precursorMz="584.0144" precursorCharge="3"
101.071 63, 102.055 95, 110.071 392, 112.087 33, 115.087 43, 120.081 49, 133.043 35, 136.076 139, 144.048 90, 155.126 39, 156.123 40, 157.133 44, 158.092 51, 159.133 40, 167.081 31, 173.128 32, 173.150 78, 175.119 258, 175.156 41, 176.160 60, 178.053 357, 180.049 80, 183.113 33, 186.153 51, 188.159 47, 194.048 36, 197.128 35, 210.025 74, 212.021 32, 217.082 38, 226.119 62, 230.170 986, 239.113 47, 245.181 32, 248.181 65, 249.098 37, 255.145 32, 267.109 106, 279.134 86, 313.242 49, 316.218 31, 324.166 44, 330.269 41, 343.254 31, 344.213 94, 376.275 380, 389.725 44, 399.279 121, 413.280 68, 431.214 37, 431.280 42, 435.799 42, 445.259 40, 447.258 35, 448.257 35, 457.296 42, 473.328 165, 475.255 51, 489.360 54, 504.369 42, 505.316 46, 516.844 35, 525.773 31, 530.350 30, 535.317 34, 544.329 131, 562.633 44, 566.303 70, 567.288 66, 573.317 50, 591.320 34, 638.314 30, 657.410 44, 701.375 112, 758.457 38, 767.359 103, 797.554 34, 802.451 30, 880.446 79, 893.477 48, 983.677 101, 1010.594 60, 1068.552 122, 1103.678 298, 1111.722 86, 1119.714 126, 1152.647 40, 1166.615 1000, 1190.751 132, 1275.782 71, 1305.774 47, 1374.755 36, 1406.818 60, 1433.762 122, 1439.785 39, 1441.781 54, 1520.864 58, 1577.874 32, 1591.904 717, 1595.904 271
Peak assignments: 230.170 (whole tag), 110.071 (Imm-H), 376.275 (y1), 136.076 (Imm-Y), 767.359 (b4), 983.677 (y4), 102.055 (Imm-E), 344.213 (b1), 880.446 (b5), 1275.782 (y6), 1406.818 (y7), 475.255 (b2), 435.799 (y3++), 1374.755 (b7), 447.258 (a2), 316.218 (a1), 638.314 (b3)
Best match: [+229.1629]-NMYELHK[+229.1629]K[+229.1629]
Confidence: 98%
Close rivals: none
Elemental formula: C71[13C]12H135N16[15N]3O19S
Backbone bonds with an ion: 6 of 7
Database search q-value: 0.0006
Observed mass: 1749.021 Da
Order not fixed by the main ion series: H6-K7

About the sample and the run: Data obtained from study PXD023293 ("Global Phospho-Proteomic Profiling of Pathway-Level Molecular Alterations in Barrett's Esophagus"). Organism(s): Homo sapiens. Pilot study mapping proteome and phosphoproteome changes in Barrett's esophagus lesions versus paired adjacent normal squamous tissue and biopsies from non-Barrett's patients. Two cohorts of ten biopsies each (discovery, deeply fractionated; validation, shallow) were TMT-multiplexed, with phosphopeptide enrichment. Sample details: material: esophageal biopsy; multiplexed: Barrett's esophagus, paired adjacent normal and non-Barrett's control biopsies. Protease for the digest: trypsin. Data acquired on Q Exactive HF-X. Processing: isotope clusters collapsed and converted to charge 1; other peaks left as measured.